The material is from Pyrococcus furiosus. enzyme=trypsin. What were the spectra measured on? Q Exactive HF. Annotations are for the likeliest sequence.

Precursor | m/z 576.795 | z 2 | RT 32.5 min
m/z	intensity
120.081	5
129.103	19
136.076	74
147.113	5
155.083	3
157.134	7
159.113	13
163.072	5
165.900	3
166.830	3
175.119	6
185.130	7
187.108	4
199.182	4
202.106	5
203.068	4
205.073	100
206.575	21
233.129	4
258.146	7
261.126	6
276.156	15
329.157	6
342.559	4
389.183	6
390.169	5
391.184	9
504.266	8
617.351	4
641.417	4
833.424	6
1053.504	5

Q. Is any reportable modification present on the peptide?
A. No, there is none to report.

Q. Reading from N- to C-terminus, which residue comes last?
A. Lysine (K).

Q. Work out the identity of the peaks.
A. 147.11: y1 +K, 276.16: y2 +E, 391.18: y3 +D, 504.27: y4 +L, 617.35: y5 +I, 833.42: y7 +TD, 1053.50: y9 +GY, 258.15: y2-H2O, 129.10: a2, 136.08: imm. Y

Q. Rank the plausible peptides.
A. VGYTDILDEK
Conf.: 0.99

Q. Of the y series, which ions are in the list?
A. y1, y2, y3, y4, y5, y7 and y9.